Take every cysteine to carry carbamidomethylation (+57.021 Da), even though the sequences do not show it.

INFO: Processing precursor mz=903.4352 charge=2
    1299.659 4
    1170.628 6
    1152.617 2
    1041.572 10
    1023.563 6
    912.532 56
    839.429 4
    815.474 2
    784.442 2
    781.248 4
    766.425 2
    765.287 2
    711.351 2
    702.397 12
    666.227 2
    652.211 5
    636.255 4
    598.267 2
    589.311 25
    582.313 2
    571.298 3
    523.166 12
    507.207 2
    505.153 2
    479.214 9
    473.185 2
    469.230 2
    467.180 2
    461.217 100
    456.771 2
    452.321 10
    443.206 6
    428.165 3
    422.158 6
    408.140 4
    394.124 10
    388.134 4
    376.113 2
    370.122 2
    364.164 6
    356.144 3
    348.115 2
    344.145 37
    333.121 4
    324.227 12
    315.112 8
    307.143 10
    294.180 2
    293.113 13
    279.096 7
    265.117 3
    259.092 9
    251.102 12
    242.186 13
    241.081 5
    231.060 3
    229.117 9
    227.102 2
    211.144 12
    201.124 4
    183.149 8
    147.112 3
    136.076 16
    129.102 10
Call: IDDYEEEPILKPGCK (high, 99%)
Mods: only the fixed ones
Monoisotopic mass: 1804.8553 Da
Explained intensity: 92%
Neutral mass: 1804.856 Da
Stretches of unproven order: I1-D2
Ion assignments:
129.102 y1-H2O
136.076 Y immonium
147.112 y1
183.149 internal-PI-CO
201.124 a2
211.144 internal-PI
227.102 internal-EP
229.117 b2
231.060 internal-DD
241.081 internal-EE-H2O
242.186 internal-LK
251.102 internal-DY-CO
259.092 internal-EE
265.117 internal-YE-CO
279.096 internal-DY
293.113 internal-YE
307.143 y2
315.112 internal-PGC
324.227 internal-PIL
344.145 b3
356.144 internal-EEP
364.164 y3
370.122 internal-EEE-H2O
388.134 internal-EEE
394.124 internal-DDY
408.140 internal-DYE
422.158 internal-YEE
443.206 y4-H2O
452.321 internal-PILK
456.771 y8²⁺
461.217 y4
469.230 internal-EEPI
479.214 a4
507.207 b4
523.166 internal-DDYE
589.311 y5
636.255 b5
702.397 y6
765.287 b6
815.474 y7
912.532 y8
1023.563 y9-H2O
1041.572 y9
1152.617 y10-H2O
1170.628 y10
1299.659 y11

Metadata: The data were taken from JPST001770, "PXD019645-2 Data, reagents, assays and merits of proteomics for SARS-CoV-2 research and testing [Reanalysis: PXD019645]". Proteolysis was carried out with trypsin. MS used: Orbitrap Fusion Lumos.